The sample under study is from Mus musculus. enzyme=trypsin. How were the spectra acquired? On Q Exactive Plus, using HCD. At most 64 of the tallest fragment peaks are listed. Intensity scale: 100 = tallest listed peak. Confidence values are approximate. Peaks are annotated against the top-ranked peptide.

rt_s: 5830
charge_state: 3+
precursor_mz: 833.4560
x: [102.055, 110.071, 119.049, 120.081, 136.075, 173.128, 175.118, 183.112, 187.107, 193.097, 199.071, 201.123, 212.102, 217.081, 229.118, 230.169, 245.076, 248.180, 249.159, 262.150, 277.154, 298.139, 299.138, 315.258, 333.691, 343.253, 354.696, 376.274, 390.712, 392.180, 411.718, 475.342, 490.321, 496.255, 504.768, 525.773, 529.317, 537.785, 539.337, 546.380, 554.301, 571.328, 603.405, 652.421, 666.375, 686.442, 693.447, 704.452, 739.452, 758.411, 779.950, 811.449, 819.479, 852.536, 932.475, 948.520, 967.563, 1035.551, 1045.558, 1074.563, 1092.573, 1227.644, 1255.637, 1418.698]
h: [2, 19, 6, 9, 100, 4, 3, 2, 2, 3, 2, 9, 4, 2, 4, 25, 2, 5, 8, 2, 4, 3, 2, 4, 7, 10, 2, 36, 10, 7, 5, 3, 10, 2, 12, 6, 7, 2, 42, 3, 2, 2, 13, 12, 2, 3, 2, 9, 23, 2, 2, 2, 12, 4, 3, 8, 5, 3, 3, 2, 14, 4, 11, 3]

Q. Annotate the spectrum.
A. 136.075 immonium Y, 539.337 y2, 376.274 y1, 230.169 whole tag, 739.452 y4, 1092.573 b8, 603.405 b3, 819.479 b5, 652.421 y3, 1255.637 b9, 490.321 b2, 343.253 b1, 704.452 b4, 201.123 internal IS, 120.081 immonium F, 249.159 internal YL-CO, 948.520 b6, 392.180 internal YLD, 967.563 y6, 1227.644 a9, 229.118 internal LD, 277.154 internal YL, 173.128 internal IS-CO, 315.258 a1, 852.536 y5, 1035.551 b7, 1418.698 b10, 686.442 b4-H2O, 1074.563 b8-H2O, 102.055 immonium E, 217.081 internal TN(deam), 183.112 internal IS-H2O, 245.076 internal N(deam)E, 199.071 internal TN(deam)-H2O

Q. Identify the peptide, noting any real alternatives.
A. (tmt)-LFLTN(deam)ESGYYLDISLYK(tmt)
Probability: 0.99
Not ruled out: none found

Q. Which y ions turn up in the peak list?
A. y1, y2, y3, y4, y5 and y6.

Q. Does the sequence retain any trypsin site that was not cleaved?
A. None present.

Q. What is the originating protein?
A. Acetyl-CoA carboxylase 1 (Acaca, Q5SWU9), residues 1529 to 1545.

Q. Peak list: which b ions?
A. b1, b2, b3, b4, b5, b6, b7, b8, b9 and b10.